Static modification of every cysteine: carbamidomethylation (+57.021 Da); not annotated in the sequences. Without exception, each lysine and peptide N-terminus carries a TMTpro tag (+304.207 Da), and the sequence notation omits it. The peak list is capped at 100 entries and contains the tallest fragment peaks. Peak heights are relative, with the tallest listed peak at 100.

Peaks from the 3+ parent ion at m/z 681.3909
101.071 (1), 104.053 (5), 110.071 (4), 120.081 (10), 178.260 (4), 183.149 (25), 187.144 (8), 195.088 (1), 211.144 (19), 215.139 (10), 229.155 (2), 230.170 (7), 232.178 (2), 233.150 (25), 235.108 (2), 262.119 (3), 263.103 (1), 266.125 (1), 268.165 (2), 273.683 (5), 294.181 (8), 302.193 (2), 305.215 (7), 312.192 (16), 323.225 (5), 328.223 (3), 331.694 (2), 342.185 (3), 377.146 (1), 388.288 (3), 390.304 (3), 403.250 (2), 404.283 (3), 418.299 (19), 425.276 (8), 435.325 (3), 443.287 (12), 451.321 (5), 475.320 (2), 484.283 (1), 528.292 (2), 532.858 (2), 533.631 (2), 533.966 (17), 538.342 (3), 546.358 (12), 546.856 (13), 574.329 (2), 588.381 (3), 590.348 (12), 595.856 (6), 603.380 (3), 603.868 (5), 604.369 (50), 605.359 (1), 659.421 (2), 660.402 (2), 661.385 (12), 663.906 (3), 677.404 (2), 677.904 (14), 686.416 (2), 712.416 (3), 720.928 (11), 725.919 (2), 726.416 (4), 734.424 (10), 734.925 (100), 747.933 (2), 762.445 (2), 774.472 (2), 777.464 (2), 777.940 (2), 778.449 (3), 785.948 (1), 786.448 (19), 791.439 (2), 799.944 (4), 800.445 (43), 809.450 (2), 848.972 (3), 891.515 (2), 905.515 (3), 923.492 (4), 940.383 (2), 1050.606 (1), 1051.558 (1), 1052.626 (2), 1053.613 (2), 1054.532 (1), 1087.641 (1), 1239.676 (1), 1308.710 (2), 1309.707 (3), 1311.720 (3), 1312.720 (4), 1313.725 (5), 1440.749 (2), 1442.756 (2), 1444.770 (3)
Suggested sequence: LQGGKDFNMPLTI
ID confidence: confident
Runners-up: nothing close
Modifications: only the fixed ones; Calculated mass: 2041.1527 Da; Error: -0.9 ppm; Matched intensity: 66%; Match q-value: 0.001
Fragment matches:
mz,ion
101.071,imm Q
104.053,imm M
120.081,imm F
183.149,int. PL-28
211.144,int. PL
215.139,y2-18
233.150,y2
235.108,int. DF-28
262.119,int. FN
263.103,int. DF
294.181,int. PLT-18
305.215,intact tag
312.192,int. PLT
328.223,y3-18
342.185,int. MPL
377.146,int. DFN
390.304,a1
418.299,b1
425.276,y4-18
443.287,y4
538.342,b5-17^2+
546.358,b2
546.856,b5^2+
574.329,y5
595.856,b6-17^2+
603.380,b3
604.369,b6^2+
605.359,int. GKD
660.402,b4
677.904,b7^2+
725.919,b8-18^2+
726.416,b8-17^2+
734.925,b8^2+
791.439,b9-18^2+
800.445,b9^2+
809.450,int. KDFN
848.972,b10^2+
905.515,b11^2+

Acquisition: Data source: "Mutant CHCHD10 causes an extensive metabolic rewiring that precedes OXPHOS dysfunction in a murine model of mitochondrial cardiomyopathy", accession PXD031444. organism=Mus musculus. Recorded for this sample: material: heart. Protease: trypsin. These are HCD spectra acquired on Orbitrap Fusion Lumos.